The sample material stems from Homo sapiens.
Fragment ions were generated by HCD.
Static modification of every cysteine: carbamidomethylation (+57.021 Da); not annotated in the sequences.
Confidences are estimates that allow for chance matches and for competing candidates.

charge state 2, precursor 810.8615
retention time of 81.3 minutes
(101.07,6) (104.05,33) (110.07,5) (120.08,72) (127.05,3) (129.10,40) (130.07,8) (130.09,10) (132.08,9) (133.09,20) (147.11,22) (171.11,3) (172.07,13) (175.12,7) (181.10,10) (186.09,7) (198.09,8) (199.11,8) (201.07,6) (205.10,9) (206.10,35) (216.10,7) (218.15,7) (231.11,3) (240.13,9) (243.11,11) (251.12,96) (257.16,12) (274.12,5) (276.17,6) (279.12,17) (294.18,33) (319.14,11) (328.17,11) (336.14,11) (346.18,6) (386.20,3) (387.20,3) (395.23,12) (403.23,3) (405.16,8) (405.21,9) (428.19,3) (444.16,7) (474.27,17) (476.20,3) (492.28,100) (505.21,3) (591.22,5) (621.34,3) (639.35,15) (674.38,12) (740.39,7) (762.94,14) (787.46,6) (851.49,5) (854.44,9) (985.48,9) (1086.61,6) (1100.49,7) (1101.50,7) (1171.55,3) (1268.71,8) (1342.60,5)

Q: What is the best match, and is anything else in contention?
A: MFGNADMNTFPTFK
Confidence: 0.99
Alternative assignments: -

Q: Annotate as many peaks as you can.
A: 147.11 y(1), 294.18 y(2), 395.23 y(3), 492.28 y(4), 639.35 y(5), 740.39 y(6), 854.44 y(7), 985.48 y(8), 1171.55 y(10), 1342.60 y(12), 279.12 b(2), 336.14 b(3), 129.10 y(1)-H2O, 130.09 y(1)-NH3, 276.17 y(2)-H2O, 474.27 y(4)-H2O, 621.34 y(5)-H2O, 251.12 a(2), 171.11 int PT-CO, 172.07 int GN, 181.10 int PT-H2O, 186.09 int NA, 198.09 int NT-H2O, 199.11 int PT, 205.10 int FG, 216.10 int NT, 243.11 int GNA, 319.14 int FGN, 328.17 int TFP-H2O, 346.18 int TFP, 104.05 Imm-M, 120.08 Imm-F

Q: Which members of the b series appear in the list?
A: b2 and b3.

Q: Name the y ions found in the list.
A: y1, y2, y3, y4, y5, y6, y7, y8, y10 and y12.

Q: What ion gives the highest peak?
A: The ion observed at m/z 492.28 is y(4). It represents the last 4 residues (PTFK), charge 1+.

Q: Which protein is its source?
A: ATP synthase peripheral stalk subunit F6, mitochondrial (ATP5PF, P18859), residues 81 to 94.